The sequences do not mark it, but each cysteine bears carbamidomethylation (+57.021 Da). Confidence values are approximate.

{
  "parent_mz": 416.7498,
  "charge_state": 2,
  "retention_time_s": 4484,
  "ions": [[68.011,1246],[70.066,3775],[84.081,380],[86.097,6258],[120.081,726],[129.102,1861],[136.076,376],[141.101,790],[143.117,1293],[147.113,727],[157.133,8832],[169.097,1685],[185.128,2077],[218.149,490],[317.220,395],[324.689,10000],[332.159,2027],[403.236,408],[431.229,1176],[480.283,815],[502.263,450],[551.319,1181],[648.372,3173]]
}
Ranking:
1. ALPAYVAK (confident)
Theoretical neutral mass: 831.4854 Da | Precursor mass error: -0.5 ppm | Intensity explained: 93% | Bonds covered: 6 of 7 | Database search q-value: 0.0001 | Source protein: Ribonucleoside-diphosphate reductase (nrdA, Q88NM8) | Location: 257-264 | Organism: Pseudomonas putida | Observed mass: 831.485 Da
Peak identities: 324.69 y6^2 | 157.13 a2 | 86.10 L/I immonium | 70.07 P immonium | 648.37 y6 | 185.13 b2 | 332.16 PAY internal | 129.10 y1-18 | 169.10 PA internal | 551.32 y5 | 431.23 PAYV internal | 480.28 y4 | 141.10 PA-28 internal | 147.11 y1 | 218.15 y2 | 502.26 PAYVA internal | 317.22 y3 | 84.08 K-17 immonium | 136.08 Y immonium

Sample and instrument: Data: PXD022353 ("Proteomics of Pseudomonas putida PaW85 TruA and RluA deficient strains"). The sample material stems from Pseudomonas putida KT2440. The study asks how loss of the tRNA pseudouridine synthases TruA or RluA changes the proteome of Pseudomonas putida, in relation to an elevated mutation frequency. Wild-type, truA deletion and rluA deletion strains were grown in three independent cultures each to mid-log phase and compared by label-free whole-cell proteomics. Sample details: strain: PaW85 (KT2440 isogenic); material: whole cells; genotype: truA deletion; medium: M9 glucose + casamino acids; time: mid-log phase. The digest was prepared with trypsin. Mass spectrometer used: LTQ Orbitrap XL.